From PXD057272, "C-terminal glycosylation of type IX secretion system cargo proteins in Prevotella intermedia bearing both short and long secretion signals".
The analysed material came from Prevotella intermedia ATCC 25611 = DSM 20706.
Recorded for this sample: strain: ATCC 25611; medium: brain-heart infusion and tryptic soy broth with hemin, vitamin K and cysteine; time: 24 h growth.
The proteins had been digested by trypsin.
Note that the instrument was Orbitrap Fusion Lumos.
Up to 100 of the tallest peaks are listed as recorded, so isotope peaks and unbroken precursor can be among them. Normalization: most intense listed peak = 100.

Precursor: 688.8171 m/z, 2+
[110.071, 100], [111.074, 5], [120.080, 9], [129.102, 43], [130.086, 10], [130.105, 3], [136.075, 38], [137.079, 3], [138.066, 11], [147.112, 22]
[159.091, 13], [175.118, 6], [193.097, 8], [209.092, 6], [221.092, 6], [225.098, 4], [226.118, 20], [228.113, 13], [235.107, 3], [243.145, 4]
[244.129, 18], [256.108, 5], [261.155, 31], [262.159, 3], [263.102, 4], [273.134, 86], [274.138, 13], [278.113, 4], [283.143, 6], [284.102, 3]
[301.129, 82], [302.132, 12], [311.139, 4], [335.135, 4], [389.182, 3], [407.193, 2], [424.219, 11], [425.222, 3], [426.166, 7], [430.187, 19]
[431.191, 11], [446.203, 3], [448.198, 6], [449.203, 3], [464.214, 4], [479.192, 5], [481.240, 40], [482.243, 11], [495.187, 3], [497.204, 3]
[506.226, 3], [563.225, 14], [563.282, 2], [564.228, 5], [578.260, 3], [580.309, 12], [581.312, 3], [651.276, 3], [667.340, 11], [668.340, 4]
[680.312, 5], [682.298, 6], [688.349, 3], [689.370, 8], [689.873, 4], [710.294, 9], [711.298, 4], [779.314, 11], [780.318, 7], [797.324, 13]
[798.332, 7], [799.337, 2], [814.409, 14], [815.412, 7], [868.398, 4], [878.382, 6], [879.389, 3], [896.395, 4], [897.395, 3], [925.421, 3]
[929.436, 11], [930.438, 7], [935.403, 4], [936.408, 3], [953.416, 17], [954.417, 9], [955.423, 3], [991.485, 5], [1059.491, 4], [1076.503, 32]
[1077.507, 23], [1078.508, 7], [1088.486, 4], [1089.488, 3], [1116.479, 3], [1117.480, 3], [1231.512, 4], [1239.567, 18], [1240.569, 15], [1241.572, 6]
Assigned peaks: immonium H at 110.071, immonium H isotope at 111.074, immonium F at 120.080, y1-H2O at 129.102, y1-NH3 at 130.086, y1-H2O isotope at 130.105, immonium Y at 136.075, immonium Y isotope at 137.079, y1 at 147.112, int(GY-CO) at 193.097, int(GY) at 221.092, int(FS) at 235.107, y2-H2O at 243.145, y2-NH3 at 244.129, y2 at 261.155, y2 isotope at 262.159, int(FD) at 263.102, a2 at 273.134, a2 isotope at 274.138, int(YN) at 278.113, int(YF-CO) at 283.143, b2 at 301.129, b2 isotope at 302.132, int(YF) at 311.139, int(GYN) at 335.135, y3-NH3 at 407.193, y3 at 424.219, y3 isotope at 425.222, int(YFD) at 426.166, b3-H2O at 430.187, b3-H2O isotope at 431.191, b3 at 448.198, int(DFSV) at 449.203, y4-NH3 at 464.214, y4 at 481.240, y4 isotope at 482.243, int(FDFS) at 497.204, b4 at 563.225, y5-NH3 at 563.282, b4 isotope at 564.228, y5 at 580.309, y5 isotope at 581.312, y6 at 667.340, y6 isotope at 668.340, a5 at 682.298, b5 at 710.294, b5 isotope at 711.298, b6-H2O at 779.314, b6-H2O isotope at 780.318, b6 at 797.324, b6 isotope at 798.332, b6 2nd isotope at 799.337, y7 at 814.409, y7 isotope at 815.412, a7 at 868.398, b7-H2O at 878.382, b7-H2O isotope at 879.389, b7 at 896.395, b7 isotope at 897.395, a8 at 925.421, y8 at 929.436, y8 isotope at 930.438, b8-H2O at 935.403, b8-H2O isotope at 936.408, b8 at 953.416, b8 isotope at 954.417, b8 2nd isotope at 955.423, y9 at 1076.503, y9 isotope at 1077.507, y9 2nd isotope at 1078.508, a9 at 1088.486, a9 isotope at 1089.488, b9 at 1116.479, b9 isotope at 1117.480, y10 at 1239.567, y10 isotope at 1240.569, y10 2nd isotope at 1241.572
Likeliest peptide: HYFDFSVGYNK (near certain)
Formula: C66H85N15O18
Calculated mass: 1375.6197 Da
Precursor error: -0.0 ppm
Matched intensity: 88%
Bond coverage: 10 of 10
Observed mass: 1375.620 Da
Order not fixed by the main ion series: none